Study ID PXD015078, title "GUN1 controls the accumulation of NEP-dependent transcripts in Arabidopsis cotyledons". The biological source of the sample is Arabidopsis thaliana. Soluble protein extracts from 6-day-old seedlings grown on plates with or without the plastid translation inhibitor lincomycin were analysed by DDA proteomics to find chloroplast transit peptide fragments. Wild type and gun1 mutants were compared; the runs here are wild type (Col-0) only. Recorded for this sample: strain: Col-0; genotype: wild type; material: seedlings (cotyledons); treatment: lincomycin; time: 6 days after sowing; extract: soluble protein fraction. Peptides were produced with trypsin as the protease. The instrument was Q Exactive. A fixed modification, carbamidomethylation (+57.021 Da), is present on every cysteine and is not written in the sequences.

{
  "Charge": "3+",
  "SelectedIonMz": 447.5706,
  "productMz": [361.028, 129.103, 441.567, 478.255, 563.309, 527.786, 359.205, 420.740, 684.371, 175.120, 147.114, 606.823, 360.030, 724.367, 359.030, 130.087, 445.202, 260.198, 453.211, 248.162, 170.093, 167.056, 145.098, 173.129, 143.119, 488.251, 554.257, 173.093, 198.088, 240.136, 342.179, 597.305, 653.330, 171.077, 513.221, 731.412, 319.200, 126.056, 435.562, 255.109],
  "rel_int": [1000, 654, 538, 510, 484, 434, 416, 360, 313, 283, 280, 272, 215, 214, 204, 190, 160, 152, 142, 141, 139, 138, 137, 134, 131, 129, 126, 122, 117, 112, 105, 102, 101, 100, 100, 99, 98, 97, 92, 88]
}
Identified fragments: y(1) +R 175.120 | y(3) +PS 359.205 | y(4) +E 488.251 | y(6) +PV 684.371 | y(7)²⁺ +R 420.740 | y(8)²⁺ +D 478.255 | y(9)²⁺ +V 527.786 | y(10)²⁺ +A 563.309 | y(11)²⁺ +S 606.823 | y(3)-NH3 342.179 | b(2)-H2O 198.088 | precursor-H2O³⁺ 441.567
Possible identities:
1) QSAVDRPVEPSR - near certain, 99%
Molecular formula: C55H93N19O20
Theoretical neutral mass: 1339.6844 Da
Intensity explained: 43%
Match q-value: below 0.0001
Residues whose order the peaks leave open: P7-V8, P10-S11